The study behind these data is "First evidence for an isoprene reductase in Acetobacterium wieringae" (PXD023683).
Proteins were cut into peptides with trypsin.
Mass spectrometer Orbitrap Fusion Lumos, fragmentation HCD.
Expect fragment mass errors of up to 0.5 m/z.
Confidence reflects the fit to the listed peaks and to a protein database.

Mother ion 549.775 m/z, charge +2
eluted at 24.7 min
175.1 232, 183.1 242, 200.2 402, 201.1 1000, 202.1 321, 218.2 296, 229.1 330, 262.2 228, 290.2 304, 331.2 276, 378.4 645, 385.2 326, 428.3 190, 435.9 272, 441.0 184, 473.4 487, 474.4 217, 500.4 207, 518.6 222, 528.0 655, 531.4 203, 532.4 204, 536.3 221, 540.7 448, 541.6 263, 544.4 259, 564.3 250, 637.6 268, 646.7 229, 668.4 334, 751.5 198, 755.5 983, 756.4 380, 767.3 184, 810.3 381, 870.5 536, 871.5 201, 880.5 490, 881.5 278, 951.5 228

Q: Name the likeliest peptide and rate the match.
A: DIDPNAPTGAK
Confidence: near certain
Runners-up: n/a

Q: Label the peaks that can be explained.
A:
218.2 y(2) +AK
473.4 y(5) +PTG
544.4 y(6) +A
755.5 y(8) +PN
378.4 y(8) 2+
870.5 y(9) +D
435.9 y(9) 2+
229.1 b(2) +DI
200.2 y(2)-H2O
201.1 a(2)
540.7 parent-H2O 2+
756.4 y(8) iso1
871.5 y(9) iso1

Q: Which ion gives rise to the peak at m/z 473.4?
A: The annotation at m/z 473.4 is y(5), which stands for the last 5 residues (PTGAK), charge 1+.

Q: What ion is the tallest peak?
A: Assignment for m/z 201.1: a(2), i.e. the first 2 residues (DI), charge 1+, minus CO.

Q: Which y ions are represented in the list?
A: y2, y5, y6, y8 and y9.

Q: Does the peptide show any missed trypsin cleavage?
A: None were missed.